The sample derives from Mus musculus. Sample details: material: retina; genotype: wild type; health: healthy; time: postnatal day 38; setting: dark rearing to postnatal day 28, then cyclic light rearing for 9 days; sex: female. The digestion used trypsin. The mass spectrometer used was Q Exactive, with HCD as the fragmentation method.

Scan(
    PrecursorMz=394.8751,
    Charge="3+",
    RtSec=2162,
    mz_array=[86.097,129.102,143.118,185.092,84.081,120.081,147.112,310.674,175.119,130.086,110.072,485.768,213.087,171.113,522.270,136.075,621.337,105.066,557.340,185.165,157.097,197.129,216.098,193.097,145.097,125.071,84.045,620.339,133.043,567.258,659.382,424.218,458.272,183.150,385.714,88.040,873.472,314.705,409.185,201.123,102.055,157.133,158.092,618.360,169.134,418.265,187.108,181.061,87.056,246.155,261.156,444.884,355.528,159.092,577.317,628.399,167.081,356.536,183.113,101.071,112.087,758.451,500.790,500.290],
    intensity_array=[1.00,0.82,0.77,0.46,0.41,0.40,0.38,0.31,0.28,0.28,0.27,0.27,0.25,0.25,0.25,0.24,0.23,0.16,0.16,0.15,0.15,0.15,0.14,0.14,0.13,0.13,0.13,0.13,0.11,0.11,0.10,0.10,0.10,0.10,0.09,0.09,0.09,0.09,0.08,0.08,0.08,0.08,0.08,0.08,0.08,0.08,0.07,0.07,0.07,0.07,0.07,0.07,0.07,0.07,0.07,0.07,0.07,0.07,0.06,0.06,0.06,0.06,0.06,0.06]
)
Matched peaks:
147.112	y1
659.382	y5
758.451	y6
873.472	y7
485.768	y8++
213.087	b2
129.102	y1-H2O
130.086	y1-NH3
88.040	a1
185.092	a2
84.045	Imm-Q-NH3
84.081	Imm-K-NH3
86.097	Imm-L/I
101.071	Imm-Q
112.087	Imm-R-NH3
First choice: DPPDVLDRQK
Assignment confidence: 99%
Other possibilities: none close
Elemental formula: C50H83N15O18
Precursor mass error: -0.5 ppm
Explained intensity: 40%
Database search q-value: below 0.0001
Measured neutral mass: 1181.603 Da